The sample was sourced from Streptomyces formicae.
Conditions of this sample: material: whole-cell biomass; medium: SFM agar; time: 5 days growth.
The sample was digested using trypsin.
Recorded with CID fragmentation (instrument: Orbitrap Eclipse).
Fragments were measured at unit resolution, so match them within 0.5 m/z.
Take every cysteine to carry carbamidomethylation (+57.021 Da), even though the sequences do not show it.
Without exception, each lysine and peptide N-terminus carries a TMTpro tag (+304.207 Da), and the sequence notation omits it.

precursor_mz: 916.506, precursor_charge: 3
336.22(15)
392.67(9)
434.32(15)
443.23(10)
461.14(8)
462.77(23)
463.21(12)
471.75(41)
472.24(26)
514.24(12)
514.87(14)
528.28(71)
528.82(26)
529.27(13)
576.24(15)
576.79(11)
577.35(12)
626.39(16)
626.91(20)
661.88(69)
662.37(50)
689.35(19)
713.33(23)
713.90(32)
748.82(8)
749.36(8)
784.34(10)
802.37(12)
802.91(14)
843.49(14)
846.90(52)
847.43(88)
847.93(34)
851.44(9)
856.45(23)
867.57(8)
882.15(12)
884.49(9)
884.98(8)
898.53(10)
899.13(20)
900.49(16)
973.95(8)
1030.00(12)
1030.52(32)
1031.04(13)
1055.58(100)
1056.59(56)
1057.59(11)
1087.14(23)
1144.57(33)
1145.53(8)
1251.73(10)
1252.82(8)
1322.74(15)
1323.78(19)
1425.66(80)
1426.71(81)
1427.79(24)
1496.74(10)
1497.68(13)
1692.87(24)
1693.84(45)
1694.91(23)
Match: HSAALTGLPVAPAIDNLILDGGGDR
Match confidence: 99%
Runners-up: -
Formula: C114[13C]7H200N32[15N]2O38
Calculated monoisotopic mass: 2746.4938 Da
Explained intensity: 59%
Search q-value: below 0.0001
Species: Streptomyces formicae
Precursor neutral mass: 2746.496 Da
Order not fixed by the main ion series: H1-A4, T6-G7, P12-I14, D15-L17, G21-R25
Annotation: b4++ 336.22, b5++ 392.67, b6++ or y5-H2O 443.23, y5 461.14, b7++ 471.75, b8++ 528.28, y6 576.24, b9++ 576.79, b10++ 626.39, b11++ 661.88, y7 689.35, y14++ 713.33, y15++ 748.82, b5 or y8-H2O 784.34, y8 802.37, b14++ 802.91, y17++ 847.43, b6-H2O 867.57, y9-NH3 898.53, b18++ or y21-H2O++ 1030.00, b8 1055.58, b8 isotope 1056.59, b19++ 1087.14, y11 1144.57, y11 isotope 1145.53, b10 1251.73, b10 isotope 1252.82, b11 1322.74, y14 1425.66, y14 isotope 1426.71, y15 1496.74, y17 1692.87